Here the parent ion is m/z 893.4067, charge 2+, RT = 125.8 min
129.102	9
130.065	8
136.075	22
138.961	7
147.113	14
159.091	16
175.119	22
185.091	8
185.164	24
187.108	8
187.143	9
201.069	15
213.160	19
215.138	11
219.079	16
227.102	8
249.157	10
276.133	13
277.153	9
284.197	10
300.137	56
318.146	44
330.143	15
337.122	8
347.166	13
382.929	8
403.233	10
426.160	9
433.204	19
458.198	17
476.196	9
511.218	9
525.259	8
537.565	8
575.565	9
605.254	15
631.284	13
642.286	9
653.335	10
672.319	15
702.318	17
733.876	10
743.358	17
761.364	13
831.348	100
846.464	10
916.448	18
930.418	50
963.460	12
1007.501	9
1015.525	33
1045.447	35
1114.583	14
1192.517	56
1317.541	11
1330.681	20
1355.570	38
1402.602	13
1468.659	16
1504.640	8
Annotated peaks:
y1: 175.12
y3: 433.20
y5: 605.25
y7: 831.35
y8: 930.42
y9: 1045.45
y10: 1192.52
y11: 1355.57
y12: 1468.66
b2: 219.08
b3: 318.15
b2-H2O: 201.07
b3-H2O: 300.14
internal-VL-CO: 185.16
internal-SV: 187.11
internal-VL: 213.16
internal-PE: 227.10
internal-LY: 277.15
immonium Y: 136.08
Peptide call: MSVLYFDVPEGDEER - near certain, 99%
Mods: none; Error: +3.4 ppm; Explained intensity: 54%; Bond coverage: 10 of 14; Neutral mass: 1784.799 Da; Stretches of unproven order: M1-S2, P9-E10, G11-D12

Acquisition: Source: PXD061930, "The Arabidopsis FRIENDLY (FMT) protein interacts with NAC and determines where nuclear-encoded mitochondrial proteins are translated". Sample organism: Arabidopsis thaliana. Sample conditions: material: seedlings; time: 8 days growth, 6 h biotin labelling; medium: liquid medium; extract: streptavidin-purified biotinylated proteins, on-bead trypsin digest. The enzyme used for digestion was trypsin. Tandem mass spectra were obtained on Q Exactive Plus.